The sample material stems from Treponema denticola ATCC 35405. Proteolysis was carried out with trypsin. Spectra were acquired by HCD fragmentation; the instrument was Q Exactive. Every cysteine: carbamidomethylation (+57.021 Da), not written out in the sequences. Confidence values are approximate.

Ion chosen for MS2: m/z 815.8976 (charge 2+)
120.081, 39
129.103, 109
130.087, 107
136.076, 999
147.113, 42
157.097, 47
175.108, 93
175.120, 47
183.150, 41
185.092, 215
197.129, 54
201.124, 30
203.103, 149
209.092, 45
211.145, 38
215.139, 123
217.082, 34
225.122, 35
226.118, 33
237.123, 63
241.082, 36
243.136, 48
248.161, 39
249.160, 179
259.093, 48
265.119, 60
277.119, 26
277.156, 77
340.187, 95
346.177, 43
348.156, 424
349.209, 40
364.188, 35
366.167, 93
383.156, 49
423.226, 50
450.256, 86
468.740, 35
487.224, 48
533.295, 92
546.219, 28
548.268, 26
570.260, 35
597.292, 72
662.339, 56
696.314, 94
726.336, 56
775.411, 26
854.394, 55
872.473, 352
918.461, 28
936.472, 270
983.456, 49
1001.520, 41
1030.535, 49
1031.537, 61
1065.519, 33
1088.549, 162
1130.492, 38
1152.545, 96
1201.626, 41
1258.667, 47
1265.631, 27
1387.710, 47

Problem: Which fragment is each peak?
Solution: 147.113 is y1+ +K; 248.161 is y2+ +T; 349.209 is y3+ +T; 450.256 is y4+ +T; 597.292 is y5+ +M(ox); 726.336 is y6+ +E; 936.472 is y8+ +PL; 468.740 is y8++; 1065.519 is y9+ +E; 1152.545 is y10+ +S; 1265.631 is y11+ +L; 203.103 is b2+ +TT; 366.167 is b3+ +Y; 129.103 is y1-H2O+; 130.087 is y1-NH3+; 533.295 is y5-CH4SO+; 662.339 is y6-CH4SO+; 872.473 is y8-CH4SO+; 918.461 is y8-H2O+; 1001.520 is y9-CH4SO+; 1088.549 is y10-CH4SO+; 1201.626 is y11-CH4SO+; 185.092 is b2-H2O+; 348.156 is b3-H2O+; 548.268 is b5-H2O+; 175.108 is a2+; 183.150 is internal PL-CO; 201.124 is internal LS; 211.145 is internal PL; 215.139 is internal LE-CO; 217.082 is internal SE; 225.122 is internal LE-H2O; 237.123 is internal TY-CO; 243.136 is internal LE; 249.160 is internal YL-CO; 265.119 is internal TY; 277.156 is internal YL; 340.187 is internal EPL; 346.177 is internal YLS-H2O; 364.188 is internal YLS; 487.224 is internal PLEM(ox); 136.076 is imm(Y)

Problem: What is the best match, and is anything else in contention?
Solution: TTYLSEPLEM(ox)TTTK
Probability correct: 0.99

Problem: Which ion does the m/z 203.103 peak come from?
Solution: m/z: 203.103 | Ion: b2+ | Description: the first 2 residues (TT), charge 1+

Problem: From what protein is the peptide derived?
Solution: Long-chain-fatty-acid--CoA ligase, putative (TDE_0942, Q73P57), residues 555 to 568.